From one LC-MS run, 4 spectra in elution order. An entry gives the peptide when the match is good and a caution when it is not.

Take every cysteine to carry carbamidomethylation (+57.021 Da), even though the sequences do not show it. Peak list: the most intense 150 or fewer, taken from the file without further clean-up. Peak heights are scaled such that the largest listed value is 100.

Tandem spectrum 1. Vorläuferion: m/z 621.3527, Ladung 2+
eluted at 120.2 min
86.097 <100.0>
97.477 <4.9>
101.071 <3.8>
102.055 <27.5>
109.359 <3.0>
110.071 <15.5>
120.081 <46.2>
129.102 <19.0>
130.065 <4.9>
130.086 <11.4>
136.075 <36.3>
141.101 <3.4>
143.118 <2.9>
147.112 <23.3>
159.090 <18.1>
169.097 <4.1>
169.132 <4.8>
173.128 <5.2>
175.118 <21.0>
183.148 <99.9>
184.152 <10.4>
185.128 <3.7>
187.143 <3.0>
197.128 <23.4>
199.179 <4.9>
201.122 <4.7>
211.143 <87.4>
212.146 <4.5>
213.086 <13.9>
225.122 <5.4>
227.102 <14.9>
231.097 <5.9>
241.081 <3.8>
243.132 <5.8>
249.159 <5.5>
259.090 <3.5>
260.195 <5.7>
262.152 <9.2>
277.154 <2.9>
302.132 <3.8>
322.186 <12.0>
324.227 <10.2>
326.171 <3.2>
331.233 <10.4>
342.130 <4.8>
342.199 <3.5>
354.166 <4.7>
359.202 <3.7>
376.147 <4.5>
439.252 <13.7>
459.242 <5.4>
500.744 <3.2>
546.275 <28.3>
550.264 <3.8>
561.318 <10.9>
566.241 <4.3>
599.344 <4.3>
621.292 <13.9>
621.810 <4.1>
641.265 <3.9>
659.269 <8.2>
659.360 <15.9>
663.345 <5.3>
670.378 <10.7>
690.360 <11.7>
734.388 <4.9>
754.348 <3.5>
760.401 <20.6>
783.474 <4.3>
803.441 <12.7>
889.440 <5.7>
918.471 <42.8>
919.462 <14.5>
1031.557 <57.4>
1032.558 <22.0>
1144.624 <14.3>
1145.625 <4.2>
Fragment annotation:
86.097 → immonium L/I
183.148 → a2
211.143 → b2
1031.557 → y9
918.471 → y8
102.055 → immonium E
147.112 → y1
1032.558 → y9 iso1
129.102 → y1-H2O
1144.624 → y10
213.086 → internal ET-H2O
439.252 → b4
803.441 → y7
690.360 → y6
130.086 → y1-NH3
561.318 → y5
331.233 → y3
184.152 → a2 iso1
324.227 → b3
231.097 → internal ET
243.132 → internal IE
260.195 → y2
225.122 → internal IE-H2O
212.146 → b2 iso1
1145.625 → y10 iso1
302.132 → internal TEA
185.128 → internal AL
342.199 → internal LID
Proposed sequence: PLIDIETEALK - almost certain
PTMs: none | Error: -0.5 ppm | Share of listed intensity explained: 59% | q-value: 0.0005 | Protein match: Lipoamide acyltransferase component of branched-chain alpha-keto acid dehydrogenase complex, mitochondrial (Dbt, P53395) | Residues: 134-144 | Species: Mus musculus | Neutral mass: 1240.691 Da

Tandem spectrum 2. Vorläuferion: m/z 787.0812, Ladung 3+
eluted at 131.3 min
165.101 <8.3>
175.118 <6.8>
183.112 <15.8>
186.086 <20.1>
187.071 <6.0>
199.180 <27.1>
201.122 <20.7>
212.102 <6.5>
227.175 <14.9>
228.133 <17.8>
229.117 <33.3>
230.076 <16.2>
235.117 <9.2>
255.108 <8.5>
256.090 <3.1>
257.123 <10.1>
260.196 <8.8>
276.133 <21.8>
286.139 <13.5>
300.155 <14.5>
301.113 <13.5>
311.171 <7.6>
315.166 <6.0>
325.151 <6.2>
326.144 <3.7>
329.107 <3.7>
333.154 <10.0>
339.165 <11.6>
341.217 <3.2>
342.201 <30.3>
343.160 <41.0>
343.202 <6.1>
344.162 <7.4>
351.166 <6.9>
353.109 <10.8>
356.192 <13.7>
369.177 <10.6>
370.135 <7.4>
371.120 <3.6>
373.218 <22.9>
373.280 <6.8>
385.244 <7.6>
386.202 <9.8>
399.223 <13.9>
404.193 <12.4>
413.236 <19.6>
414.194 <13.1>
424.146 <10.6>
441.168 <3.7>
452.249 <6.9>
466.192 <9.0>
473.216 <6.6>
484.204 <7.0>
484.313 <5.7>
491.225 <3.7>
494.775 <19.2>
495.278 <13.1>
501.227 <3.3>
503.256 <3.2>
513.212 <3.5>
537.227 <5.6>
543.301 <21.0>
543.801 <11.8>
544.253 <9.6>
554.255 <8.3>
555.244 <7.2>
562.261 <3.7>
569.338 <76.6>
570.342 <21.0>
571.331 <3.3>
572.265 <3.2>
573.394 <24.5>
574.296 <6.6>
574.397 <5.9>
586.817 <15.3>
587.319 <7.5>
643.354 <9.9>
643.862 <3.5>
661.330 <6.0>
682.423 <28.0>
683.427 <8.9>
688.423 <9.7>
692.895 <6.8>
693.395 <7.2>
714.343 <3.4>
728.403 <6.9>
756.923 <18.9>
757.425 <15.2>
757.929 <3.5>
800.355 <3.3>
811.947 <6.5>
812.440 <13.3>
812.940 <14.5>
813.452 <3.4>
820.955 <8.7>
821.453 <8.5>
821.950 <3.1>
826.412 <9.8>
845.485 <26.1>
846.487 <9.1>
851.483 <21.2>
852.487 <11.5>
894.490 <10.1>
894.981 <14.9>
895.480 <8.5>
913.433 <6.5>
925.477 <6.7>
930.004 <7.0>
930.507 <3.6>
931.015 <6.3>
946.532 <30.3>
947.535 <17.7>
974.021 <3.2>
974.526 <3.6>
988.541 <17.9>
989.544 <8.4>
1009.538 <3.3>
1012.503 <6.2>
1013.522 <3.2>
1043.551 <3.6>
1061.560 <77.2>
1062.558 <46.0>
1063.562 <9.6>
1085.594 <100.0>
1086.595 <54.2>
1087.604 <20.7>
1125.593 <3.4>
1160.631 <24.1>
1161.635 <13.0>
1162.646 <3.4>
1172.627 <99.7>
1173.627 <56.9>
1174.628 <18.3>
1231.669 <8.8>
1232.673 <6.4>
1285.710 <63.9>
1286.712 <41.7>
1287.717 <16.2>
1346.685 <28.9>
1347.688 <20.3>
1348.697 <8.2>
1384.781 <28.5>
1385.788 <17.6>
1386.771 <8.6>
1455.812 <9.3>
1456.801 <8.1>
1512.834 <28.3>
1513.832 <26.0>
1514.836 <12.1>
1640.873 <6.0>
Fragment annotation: none made
Proposed sequence: no confident match
Neutral mass: 2358.222 Da

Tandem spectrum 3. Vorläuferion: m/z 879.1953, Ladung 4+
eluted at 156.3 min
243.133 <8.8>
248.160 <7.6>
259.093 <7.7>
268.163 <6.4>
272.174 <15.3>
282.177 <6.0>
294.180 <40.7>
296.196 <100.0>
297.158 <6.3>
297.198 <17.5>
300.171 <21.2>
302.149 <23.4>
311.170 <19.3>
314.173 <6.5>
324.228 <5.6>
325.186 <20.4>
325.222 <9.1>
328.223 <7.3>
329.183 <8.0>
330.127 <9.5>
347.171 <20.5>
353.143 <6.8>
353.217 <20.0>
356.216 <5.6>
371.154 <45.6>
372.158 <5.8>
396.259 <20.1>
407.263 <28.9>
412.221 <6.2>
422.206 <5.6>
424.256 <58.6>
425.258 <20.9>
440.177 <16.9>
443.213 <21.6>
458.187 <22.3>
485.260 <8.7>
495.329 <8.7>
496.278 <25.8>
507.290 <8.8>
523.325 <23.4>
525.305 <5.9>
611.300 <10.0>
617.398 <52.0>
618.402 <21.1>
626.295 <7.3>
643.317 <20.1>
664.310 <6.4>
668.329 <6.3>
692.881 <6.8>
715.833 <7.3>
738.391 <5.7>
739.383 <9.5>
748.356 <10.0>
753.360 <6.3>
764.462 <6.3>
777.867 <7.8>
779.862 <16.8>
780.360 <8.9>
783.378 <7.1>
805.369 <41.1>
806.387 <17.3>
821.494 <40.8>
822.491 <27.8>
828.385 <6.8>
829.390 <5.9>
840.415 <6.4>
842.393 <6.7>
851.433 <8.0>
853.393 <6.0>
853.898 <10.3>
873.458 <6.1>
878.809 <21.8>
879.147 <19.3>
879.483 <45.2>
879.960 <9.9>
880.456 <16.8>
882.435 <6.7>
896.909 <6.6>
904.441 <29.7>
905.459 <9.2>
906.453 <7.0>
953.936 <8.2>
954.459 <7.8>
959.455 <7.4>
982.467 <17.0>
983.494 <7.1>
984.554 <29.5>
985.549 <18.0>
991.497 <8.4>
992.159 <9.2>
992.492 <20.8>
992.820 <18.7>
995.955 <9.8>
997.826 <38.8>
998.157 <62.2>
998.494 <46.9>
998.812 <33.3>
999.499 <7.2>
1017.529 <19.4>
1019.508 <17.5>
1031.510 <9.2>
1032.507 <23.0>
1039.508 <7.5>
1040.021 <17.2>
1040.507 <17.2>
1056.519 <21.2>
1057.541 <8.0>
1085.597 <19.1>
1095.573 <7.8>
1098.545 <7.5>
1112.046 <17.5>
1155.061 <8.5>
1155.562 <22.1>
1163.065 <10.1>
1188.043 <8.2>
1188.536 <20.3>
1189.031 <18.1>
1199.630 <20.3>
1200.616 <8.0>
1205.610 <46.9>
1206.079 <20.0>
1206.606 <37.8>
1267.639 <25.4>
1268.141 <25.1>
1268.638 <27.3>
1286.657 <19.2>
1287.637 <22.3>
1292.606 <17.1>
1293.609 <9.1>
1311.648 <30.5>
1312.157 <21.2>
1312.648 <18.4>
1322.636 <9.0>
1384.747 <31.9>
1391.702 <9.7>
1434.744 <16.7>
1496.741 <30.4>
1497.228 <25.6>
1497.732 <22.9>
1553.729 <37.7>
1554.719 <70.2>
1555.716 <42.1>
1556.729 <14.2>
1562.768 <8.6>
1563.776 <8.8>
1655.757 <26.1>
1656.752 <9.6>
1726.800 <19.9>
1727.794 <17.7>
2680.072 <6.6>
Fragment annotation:
296.196 → internal VPV
998.157 → y27^3+ iso1
424.256 → b5
617.398 → y5
998.494 → y27^3+ iso2
371.154 → internal PGTD
821.494 → y7
294.180 → y2
997.826 → y27^3+
998.812 → b29^3+
984.554 → y8
407.263 → y3
822.491 → y7 iso1
1268.638 → y22^2+ iso2
1267.639 → y22^2+
1268.141 → y22^2+ iso1
302.149 → internal GFP
523.325 → b6
458.187 → internal PGTDS
618.402 → y5 iso1
425.258 → b5 iso1
325.186 → b4
1199.630 → y10
396.259 → a5
353.217 → internal GVPV
1206.079 → b24-H2O^2+
1286.657 → y11
1085.597 → y9
985.549 → y8 iso1
297.198 → internal VPV iso1
1563.776 → y13 iso1
495.329 → a6
1562.768 → y13
764.462 → y6
372.158 → internal PGTD iso1
324.228 → internal PII
Proposed sequence: AGVPVVPGTDSPISSLHEAHEFSNTYGFPIIFK - highly likely
PTMs: none | Error: -2.7 ppm | Share of listed intensity explained: 38% | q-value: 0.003 | Protein match: Pyruvate carboxylase (Pcx, Q3T9S7) | Residues: 163-195 | Species: Mus musculus | Neutral mass: 3512.752 Da

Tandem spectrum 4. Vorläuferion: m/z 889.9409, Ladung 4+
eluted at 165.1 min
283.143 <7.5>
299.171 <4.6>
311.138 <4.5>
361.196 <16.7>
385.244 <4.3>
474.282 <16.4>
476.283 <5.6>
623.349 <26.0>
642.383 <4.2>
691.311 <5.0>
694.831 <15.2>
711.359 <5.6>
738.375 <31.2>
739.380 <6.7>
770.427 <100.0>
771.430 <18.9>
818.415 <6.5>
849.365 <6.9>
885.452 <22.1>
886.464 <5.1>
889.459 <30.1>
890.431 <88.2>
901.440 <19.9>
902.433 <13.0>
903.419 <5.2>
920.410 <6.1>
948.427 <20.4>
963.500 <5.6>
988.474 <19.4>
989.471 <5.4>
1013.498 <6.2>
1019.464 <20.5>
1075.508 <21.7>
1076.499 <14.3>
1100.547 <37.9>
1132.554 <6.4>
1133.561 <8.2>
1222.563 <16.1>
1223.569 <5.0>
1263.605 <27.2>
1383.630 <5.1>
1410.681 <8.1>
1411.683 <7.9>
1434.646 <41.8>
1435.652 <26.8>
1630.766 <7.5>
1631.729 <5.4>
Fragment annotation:
1434.646 → y12
738.375 → y6
1435.652 → y12 iso1
623.349 → y5
1075.508 → y9
901.440 → y7
988.474 → y8
1222.563 → y10
739.380 → y6 iso1
818.415 → b15-H2O^2+
1132.554 → y19^2+
711.359 → b13-H2O^2+
963.500 → b9
476.283 → y4
989.471 → y8 iso1
691.311 → internal PTMFVD
1223.569 → y10 iso1
385.244 → internal GTLL
642.383 → b6
Proposed sequence: EKGTLLYGTPTMFVDILNQPDFSSYDFTSIR selected as M+1 - highly likely
PTMs: none | Share of listed intensity explained: 33% | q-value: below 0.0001 | Protein match: Medium-chain acyl-CoA ligase ACSF2, mitochondrial (Acsf2, Q8VCW8) | Residues: 348-378 | Species: Mus musculus | Neutral mass: 3555.734 Da (M+1 peak)

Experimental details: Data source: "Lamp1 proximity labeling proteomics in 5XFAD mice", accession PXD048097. The sample was taken from Mus musculus. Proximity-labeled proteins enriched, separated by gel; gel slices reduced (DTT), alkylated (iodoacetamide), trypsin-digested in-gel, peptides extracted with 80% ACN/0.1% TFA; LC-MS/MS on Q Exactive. Enzyme: trypsin. Mass spectrometer Q Exactive, fragmentation HCD.